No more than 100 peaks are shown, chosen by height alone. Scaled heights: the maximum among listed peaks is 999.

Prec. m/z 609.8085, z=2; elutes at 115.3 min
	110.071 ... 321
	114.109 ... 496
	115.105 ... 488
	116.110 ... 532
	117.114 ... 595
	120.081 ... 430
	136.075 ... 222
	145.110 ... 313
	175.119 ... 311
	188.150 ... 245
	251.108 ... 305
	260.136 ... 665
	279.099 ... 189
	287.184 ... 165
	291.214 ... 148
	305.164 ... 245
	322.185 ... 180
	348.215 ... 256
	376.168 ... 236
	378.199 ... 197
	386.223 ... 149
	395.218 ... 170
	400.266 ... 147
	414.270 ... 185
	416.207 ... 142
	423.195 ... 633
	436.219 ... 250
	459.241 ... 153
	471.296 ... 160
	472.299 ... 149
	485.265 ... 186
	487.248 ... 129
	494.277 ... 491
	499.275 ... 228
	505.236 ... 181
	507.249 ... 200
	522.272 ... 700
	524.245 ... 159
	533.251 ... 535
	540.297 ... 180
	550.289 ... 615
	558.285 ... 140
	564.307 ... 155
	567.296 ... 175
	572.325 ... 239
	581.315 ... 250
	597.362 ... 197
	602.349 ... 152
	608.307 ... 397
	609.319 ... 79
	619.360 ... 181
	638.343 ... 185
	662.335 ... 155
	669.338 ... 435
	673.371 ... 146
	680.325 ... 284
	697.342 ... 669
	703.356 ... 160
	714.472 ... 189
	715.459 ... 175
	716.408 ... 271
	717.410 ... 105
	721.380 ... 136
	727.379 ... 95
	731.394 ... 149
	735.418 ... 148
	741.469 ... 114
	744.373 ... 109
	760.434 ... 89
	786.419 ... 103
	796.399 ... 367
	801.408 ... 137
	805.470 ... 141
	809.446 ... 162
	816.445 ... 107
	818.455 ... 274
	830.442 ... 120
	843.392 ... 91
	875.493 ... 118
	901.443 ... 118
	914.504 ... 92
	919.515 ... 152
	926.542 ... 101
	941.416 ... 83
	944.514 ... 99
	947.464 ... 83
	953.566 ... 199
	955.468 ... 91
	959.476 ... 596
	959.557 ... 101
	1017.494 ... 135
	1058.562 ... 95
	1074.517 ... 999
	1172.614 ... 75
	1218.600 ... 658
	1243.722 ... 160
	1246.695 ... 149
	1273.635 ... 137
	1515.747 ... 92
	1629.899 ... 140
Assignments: reporter 114.11 | reporter 115.11 | reporter 116.11 | reporter 117.11 | Imm-F 120.08 | Imm-Y 136.08 | intact tag 145.11 | y1 175.12 | b1 260.14 | y2-NH3 305.16 | y2 322.19 | internal FPM 376.17 | b2 423.20 | a3 494.28 | b3 522.27 | y4-NH3 533.25 | y4 550.29 | b4 669.34 | y5-NH3 680.33 | y5 697.34 | y7 959.48 | precursor 1218.60
Rank 1: [iTRAQ4plex]-DYVFPMFR
Estimated probability: 0.99
Also possible: -
Modifications: an iTRAQ 4-plex tag on the N-terminus
Chemical formula: C56[13C]3H83N12[15N]O13S
Monoisotopic mass: 1217.6025 Da
Cleavages seen: 6 of 7
Source protein: Argininosuccinate synthase (argG, A0A2W1KJF1)
Position in protein: 70-77
Organism: Acidithiobacillus ferrooxidans
Measured neutral mass: 1217.602 Da
Order not shown by the fragments: P5-M6

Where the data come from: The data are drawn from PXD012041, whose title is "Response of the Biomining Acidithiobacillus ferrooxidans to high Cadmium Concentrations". Sample from Acidithiobacillus ferrooxidans ATCC 53993. The sample: strain: ATCC 53993; material: cells; itraq mix: control (114), adapted to 100 mM CdSO4 (115), 60 min shock in 75 mM CdSO4 (116). The sample was digested using trypsin. The experiment used TripleTOF 5600 as its mass spectrometer.